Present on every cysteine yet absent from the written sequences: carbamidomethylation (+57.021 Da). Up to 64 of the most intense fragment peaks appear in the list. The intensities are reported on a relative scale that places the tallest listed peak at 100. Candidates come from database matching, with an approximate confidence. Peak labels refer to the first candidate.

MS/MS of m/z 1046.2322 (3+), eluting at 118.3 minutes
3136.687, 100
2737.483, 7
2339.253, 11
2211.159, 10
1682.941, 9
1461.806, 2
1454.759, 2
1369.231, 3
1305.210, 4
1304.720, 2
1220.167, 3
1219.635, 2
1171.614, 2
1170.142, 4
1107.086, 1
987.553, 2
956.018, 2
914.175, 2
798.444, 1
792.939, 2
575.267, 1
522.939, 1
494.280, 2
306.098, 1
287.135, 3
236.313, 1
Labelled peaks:
- parent, 3136.687
- y21, 2339.253
- y20, 2211.159
- y15, 1682.941
- y25, 2737.483
- y21^2+, 1170.142
- b3, 287.135
- y25^2+, 1369.231
- b14, 1454.759
- y8, 987.553
- y8^2+, 494.280
- y24^2+, 1304.720
- y17^2+, 956.018
- b8, 798.444
Call: SQAIEGLVKANDIDVPSALIDSEIDVLRR 90%
Mods: none
Molecular formula: C135H230N38O47
Precursor mass error: -0.9 ppm
Bond coverage: 8 of 28
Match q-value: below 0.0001
Measured neutral mass: 3135.675 Da
Order not shown by the fragments: S1-A3, G6-V8, A10-D12, I13-D14, V15-D21, S22-R29

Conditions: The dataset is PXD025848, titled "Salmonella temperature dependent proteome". The sample analysed here came from Salmonella enterica subsp. enterica serovar Typhimurium str. 14028S. Conditions of this sample: strain: 14028s (NCTC 12023); genotype: wild type; material: whole cell lysate; treatment: growth temperature 20 °C; medium: LB medium. The digestion used trypsin. The measurements were made on Q Exactive.